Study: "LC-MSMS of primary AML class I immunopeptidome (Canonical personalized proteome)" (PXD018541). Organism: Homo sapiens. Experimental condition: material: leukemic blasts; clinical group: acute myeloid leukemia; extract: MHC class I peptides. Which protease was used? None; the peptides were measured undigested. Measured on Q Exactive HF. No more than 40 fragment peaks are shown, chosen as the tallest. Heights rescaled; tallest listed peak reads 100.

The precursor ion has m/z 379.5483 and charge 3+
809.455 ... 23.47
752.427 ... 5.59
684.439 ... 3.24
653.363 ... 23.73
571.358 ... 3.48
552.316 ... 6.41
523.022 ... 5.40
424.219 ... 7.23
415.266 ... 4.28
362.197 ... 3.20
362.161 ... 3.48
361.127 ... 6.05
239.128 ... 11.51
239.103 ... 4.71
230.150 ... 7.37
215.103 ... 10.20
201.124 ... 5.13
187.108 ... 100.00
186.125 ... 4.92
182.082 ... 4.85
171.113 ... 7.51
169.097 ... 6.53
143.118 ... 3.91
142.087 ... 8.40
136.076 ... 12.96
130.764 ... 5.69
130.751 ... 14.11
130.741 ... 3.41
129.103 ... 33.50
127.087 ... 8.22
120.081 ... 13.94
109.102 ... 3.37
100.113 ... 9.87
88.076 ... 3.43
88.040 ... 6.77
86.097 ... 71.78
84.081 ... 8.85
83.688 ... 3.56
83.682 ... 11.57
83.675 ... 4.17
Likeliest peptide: DVIGVTKGKGY
Match confidence: almost certain
Formula: C51H85N13O16
Calculated monoisotopic mass: 1135.6237 Da
Bond coverage: 8 of 10
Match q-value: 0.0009
Protein match: Large ribosomal subunit protein uL3 (RPL3, P39023)
Protein positions: 218-228
Species: Homo sapiens
Precursor neutral mass: 1135.623 Da
Residues whose order the peaks leave open: D1-V2, G8-K9
Fragment assignments: [(84.081, "K-NH3 immonium"), (86.097, "L/I immonium"), (88.040, "a_1"), (136.076, "Y immonium"), (143.118, "internal IG-CO"), (171.113, "internal IG"), (182.082, "y_1"), (186.125, "internal KG"), (187.108, "a_2"), (201.124, "internal VT"), (215.103, "b_2"), (230.150, "internal TK"), (239.103, "y_2"), (415.266, "internal TKGK"), (424.219, "y_4"), (552.316, "y_5"), (653.363, "y_6"), (752.427, "y_7"), (809.455, "y_8")]